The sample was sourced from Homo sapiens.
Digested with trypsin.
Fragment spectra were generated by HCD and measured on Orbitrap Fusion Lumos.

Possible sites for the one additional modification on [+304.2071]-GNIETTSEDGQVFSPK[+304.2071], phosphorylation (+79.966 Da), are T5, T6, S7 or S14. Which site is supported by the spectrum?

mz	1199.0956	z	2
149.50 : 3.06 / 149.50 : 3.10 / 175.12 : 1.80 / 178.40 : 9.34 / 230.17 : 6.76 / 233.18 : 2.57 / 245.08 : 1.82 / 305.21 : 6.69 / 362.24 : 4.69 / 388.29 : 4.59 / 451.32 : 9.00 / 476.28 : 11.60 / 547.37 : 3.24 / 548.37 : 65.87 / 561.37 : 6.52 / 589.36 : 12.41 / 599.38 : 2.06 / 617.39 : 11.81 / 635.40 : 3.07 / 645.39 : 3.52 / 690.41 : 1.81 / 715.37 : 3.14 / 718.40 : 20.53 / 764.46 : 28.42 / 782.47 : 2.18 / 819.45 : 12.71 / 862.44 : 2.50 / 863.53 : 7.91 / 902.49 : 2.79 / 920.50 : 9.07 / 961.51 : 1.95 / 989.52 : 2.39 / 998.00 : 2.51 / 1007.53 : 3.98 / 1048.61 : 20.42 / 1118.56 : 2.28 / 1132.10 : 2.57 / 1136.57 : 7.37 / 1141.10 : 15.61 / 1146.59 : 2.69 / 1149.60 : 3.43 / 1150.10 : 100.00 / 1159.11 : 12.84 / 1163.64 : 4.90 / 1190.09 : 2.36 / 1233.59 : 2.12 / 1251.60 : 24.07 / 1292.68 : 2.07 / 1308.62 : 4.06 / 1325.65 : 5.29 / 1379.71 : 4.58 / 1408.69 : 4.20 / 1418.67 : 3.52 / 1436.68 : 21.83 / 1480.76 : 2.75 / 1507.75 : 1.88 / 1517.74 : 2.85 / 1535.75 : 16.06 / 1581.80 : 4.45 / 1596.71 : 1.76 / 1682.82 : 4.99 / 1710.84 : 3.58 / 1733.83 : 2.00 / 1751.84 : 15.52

The site of modification is S14; the peptide is [+304.2071]-GNIETTSEDGQVFS[+79.9663]PK[+304.2071]. b9+ at 1251.60, b11+ at 1436.68 and b12+ at 1535.75 can be matched with the modification on S14, but not with it on S7. Agreement with b9+ at 1251.60, b11+ at 1436.68 and b12+ at 1535.75 is found for S14 but not for T6. Ion evidence (b9+ at 1251.60, b11+ at 1436.68 and b12+ at 1535.75) fits S14, not T5.

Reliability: very strong
Matched peaks:
1150.10	precursor-H3PO4++
548.37	y2+
764.46	y4-H3PO4+
1251.60	b9+
1436.68	b11+
718.40	b4+
1048.61	y7-H3PO4+
1535.75	b12+
1751.84	b14-H3PO4+
819.45	b5+
589.36	b3+
617.39	y3-H3PO4+
476.28	b2+
920.50	b6+
451.32	y1+
863.53	y5-H3PO4+
1136.57	b8+
305.21	whole tag
561.37	a3+
1682.82	b13+
1163.64	y8-H3PO4+
362.24	b1+
1379.71	y10-H3PO4+
1581.80	y12-H3PO4+
1408.69	a11+
1308.62	b10+
1007.53	b7+
1710.84	y13-H3PO4+
1418.67	b11-H2O+
715.37	y3+
1517.74	b12-H2O+
902.49	b6-H2O+
1480.76	y11-H3PO4+
1146.59	y7+
862.44	y4+
989.52	b7-H2O+
1190.09	precursor-H2O++
1118.56	b8-H2O+
1233.59	b9-H2O+
1292.68	y9-H3PO4+
961.51	y5+
1507.75	a12+
245.08	int(ED)
690.41	a4+